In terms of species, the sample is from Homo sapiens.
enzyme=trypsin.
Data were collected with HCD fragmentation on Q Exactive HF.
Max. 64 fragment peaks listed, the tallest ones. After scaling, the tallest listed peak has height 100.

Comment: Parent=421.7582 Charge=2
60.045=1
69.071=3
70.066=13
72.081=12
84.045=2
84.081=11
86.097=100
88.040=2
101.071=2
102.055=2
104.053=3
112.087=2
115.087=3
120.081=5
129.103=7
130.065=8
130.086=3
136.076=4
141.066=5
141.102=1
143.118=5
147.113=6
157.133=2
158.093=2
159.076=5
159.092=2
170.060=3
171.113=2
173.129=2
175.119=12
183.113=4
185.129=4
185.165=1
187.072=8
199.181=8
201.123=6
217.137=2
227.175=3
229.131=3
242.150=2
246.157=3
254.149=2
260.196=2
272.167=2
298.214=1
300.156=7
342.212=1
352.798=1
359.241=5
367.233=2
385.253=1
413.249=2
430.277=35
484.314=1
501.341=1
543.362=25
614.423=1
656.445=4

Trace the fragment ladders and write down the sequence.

Precursor record: m/z 421.7582 | charge 2+ | neutral mass 841.502 Da.

y series read C-terminus first; origin at water plus a proton (19.018):
y1 175.119: +156.101 = R
y2 246.157: +71.038 = A
y3 359.241: +113.084 = L/I
y4 430.277: +71.036 = A
y5 543.362: +113.085 = L/I
y6 656.445: +113.083 = L/I
Difference between MH+ and the last y ion: 186.06 = a gap that may be W, or A + D, or E + G (this step gives no order)

The b ladder begins at 1.007 (a proton) and is read from the N-terminus:
b? 187.072: +186.065 = a gap that may be W, or A + D, or E + G (this step gives no order)
b? 300.156: +113.084 = L/I

Together the steps give {186.065}LLALAR, with each open stretch written as its mass. L = Leu or Ile.

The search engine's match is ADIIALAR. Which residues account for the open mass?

Gap 186.065 -> AD (186.064)
Peptide mass: 841.502 Da (calculated).

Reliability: confident
Ion assignments:
86.097  immonium L/I
88.040  immonium D
112.087  immonium R-NH3
157.133  int IA-CO
158.093  y1-NH3
159.076  a2
175.119  y1
185.129  int IA
187.072  b2
199.181  int II-CO
227.175  int II
229.131  y2-NH3
246.157  y2
298.214  int IIA
300.156  b3
342.212  y3-NH3
359.241  y3
413.249  precursor-NH3++
430.277  y4
543.362  y5
656.445  y6